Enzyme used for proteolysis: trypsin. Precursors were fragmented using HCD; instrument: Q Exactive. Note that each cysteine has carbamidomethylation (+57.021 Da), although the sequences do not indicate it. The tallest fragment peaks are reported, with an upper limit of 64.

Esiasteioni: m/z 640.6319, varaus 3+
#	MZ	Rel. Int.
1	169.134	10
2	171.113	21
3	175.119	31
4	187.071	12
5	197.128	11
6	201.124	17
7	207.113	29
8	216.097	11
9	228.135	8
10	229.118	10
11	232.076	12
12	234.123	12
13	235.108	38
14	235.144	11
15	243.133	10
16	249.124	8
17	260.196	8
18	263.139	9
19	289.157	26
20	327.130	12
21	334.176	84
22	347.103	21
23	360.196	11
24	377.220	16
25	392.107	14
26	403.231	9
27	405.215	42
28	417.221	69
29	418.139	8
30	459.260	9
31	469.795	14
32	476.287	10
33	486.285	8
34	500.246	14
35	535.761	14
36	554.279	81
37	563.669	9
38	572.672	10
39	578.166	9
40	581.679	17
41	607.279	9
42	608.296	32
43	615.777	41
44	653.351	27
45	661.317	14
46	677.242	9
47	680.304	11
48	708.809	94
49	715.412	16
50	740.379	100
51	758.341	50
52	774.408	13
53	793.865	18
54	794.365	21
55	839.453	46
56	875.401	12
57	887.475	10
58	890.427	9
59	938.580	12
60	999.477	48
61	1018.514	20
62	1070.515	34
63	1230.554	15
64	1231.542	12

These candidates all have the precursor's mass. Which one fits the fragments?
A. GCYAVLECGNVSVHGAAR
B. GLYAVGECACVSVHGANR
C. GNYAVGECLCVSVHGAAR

(B)

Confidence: very strong
Marked peaks:
171.113	b2
175.119	y1
187.071	int(GE)
207.113	int(YA-28)
228.135	int(AVG)
232.076	int(CA)
235.108	int(YA)
289.157	y2
334.176	b3
347.103	int(GEC)
360.196	y3
377.220	a4
392.107	int(CAC)
405.215	b4
417.221	y4
418.139	int(GECA)
500.246	y9^2+
535.761	y10^2+
554.279	y5
615.777	y11^2+
653.351	y6
680.304	y12^2+
708.809	y13^2+
740.379	y7
758.341	y14^2+
793.865	y15^2+
794.365	y15^2+ isotope
839.453	y8
875.401	y16^2+
999.477	y9
1070.515	y10
1230.554	y11